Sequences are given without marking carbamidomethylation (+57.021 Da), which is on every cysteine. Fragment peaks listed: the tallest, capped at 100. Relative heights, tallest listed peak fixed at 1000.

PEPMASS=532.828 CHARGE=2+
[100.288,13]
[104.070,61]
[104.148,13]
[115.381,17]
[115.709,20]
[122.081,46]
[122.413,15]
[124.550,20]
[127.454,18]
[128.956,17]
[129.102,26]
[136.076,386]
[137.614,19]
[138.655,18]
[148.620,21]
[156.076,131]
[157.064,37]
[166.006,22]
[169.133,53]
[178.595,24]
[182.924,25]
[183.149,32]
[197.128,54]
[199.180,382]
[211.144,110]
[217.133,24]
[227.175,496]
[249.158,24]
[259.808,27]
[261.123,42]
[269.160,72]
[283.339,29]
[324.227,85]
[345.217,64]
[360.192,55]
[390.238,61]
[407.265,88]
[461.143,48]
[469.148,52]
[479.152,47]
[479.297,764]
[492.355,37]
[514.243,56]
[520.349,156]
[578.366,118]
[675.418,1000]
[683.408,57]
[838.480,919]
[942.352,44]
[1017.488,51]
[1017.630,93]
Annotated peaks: 156.076 [y1 +H], 269.160 [y2 +I], 479.297 [y4 +PL], 578.366 [y5 +V], 675.418 [y6 +P], 838.480 [y7 +Y], 227.175 [b2 +LL], 390.238 [b3 +Y], 683.408 [b6 +PVP], 199.180 [a2], 169.133 [int. PV-CO], 183.149 [int. PL-CO], 197.128 [int. PV], 211.144 [int. PL], 261.123 [int. YP], 324.227 [int. PLI], 360.192 [int. YPV], 407.265 [int. PVPL], 520.349 [int. PVPLI], 136.076 [Imm-Y]
Interpretation: LLYPVPLIH
Probability: 0.99
Calculated mass: 1063.6430 Da; Share of listed intensity explained: 83%; Backbone bonds with an ion: 7 of 8; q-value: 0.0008; Taxon: Homo sapiens; Observed mass: 1063.641 Da; Order taken from the database: none

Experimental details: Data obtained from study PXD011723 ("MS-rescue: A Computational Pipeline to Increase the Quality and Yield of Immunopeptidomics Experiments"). The sample is from Homo sapiens. Detergent lysis, W6/32 anti-HLA class I immunoprecipitation, acid elution, reversed-phase prefractionation pooled into two fractions (odd/even), nano-UPLC-MS/MS on Orbitrap Fusion Lumos, unspecific cleavage, label-free. The peptides were analyzed without enzymatic digestion. The instrument was Orbitrap Fusion Lumos.